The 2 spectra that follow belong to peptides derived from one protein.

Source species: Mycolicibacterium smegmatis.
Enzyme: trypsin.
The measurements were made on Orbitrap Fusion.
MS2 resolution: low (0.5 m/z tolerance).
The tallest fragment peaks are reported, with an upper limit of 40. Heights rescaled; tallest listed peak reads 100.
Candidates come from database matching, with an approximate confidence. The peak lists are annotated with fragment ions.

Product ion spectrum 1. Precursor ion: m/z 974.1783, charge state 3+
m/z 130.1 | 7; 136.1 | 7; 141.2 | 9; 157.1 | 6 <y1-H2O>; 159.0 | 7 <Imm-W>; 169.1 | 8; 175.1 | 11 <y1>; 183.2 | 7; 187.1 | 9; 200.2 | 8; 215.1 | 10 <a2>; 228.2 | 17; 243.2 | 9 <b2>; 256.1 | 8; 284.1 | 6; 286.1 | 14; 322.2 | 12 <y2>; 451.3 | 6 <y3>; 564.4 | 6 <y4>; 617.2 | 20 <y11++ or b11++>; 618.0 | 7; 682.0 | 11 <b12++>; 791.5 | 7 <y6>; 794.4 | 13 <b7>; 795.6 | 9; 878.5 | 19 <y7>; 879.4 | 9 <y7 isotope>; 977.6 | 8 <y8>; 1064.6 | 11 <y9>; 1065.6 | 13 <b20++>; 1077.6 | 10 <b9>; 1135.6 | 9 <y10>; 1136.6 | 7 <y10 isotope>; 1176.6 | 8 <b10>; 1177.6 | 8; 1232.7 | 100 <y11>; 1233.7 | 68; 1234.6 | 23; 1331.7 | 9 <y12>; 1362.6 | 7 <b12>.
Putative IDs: {"ELIAEHTPWVGEVQVPASVSNLLEFR": "secure, 99%"}

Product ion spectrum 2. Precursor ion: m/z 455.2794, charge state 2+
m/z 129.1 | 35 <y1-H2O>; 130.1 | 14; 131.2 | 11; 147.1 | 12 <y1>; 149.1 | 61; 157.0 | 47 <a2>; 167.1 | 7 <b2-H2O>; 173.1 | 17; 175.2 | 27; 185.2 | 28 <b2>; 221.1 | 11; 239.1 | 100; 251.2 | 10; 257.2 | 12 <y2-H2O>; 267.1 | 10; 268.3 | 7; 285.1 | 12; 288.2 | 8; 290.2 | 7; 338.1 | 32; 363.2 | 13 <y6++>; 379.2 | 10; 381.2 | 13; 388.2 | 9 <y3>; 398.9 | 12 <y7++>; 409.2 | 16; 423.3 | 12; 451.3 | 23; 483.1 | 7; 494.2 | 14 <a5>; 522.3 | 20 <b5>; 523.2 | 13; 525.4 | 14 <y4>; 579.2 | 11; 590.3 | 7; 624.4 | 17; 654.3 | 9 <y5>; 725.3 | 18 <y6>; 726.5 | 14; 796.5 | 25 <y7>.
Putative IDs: {"LAAEHLKK": "secure, 99%"}

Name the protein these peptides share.
Conserved hypothetical alanine and leucine rich protein (MSMEI_2678, I7G7B0).

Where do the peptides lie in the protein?
LAAEHLKK (54-61), ELIAEHTPWVGEVQVPASVSNLLEFR (171-196).

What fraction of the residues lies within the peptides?
34 of 348 amino acid residues (10%).